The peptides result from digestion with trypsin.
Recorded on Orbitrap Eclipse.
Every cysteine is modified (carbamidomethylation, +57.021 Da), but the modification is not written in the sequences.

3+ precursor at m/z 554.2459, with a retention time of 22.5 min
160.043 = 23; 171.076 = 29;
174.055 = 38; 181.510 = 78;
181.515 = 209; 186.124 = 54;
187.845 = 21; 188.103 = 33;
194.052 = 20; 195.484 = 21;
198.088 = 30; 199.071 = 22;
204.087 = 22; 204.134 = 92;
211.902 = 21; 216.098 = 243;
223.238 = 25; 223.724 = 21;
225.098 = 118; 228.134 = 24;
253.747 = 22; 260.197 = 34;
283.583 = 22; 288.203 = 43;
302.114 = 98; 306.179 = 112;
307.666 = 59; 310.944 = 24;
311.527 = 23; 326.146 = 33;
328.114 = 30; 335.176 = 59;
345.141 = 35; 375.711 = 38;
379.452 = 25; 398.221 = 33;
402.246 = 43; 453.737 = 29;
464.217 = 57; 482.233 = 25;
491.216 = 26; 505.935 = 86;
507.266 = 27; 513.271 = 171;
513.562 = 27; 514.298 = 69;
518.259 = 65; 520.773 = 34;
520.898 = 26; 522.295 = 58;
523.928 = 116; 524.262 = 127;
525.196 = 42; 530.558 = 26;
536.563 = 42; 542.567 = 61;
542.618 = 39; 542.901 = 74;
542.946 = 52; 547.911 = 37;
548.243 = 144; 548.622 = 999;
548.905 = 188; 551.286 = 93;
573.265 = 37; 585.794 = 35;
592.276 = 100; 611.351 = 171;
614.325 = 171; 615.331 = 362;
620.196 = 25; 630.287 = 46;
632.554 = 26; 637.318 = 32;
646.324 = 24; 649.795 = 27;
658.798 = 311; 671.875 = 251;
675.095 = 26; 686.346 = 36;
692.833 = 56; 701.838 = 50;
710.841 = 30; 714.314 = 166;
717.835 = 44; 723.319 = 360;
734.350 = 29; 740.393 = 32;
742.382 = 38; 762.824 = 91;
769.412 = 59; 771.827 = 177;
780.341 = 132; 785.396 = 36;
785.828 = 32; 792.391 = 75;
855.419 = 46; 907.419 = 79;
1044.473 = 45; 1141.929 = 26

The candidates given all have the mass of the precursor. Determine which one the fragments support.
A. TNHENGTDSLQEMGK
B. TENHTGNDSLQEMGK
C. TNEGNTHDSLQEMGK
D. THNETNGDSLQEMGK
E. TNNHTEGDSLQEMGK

TNEGNTHDSLQEMGK (C). b and y ions that find a matching peak: 9 for A, 9 for B, 14 for C, 7 for D and 9 for E.

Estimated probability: 99%
Identified fragments:
186.124  y2-H2O
188.103  a2
198.088  b2-H2O
199.071  b2-NH3
204.134  y2
216.098  b2
328.114  b3-NH3
335.176  y3
345.141  b3
464.217  y4
548.243  precursor-H2O+++
573.265  y10++
592.276  y5
630.287  y11++
649.795  y12-H2O++
658.798  y12++
714.314  y13-H2O++
723.319  y13++
771.827  y14-NH3++
780.341  y14++
792.391  y7
907.419  y8
1044.473  y9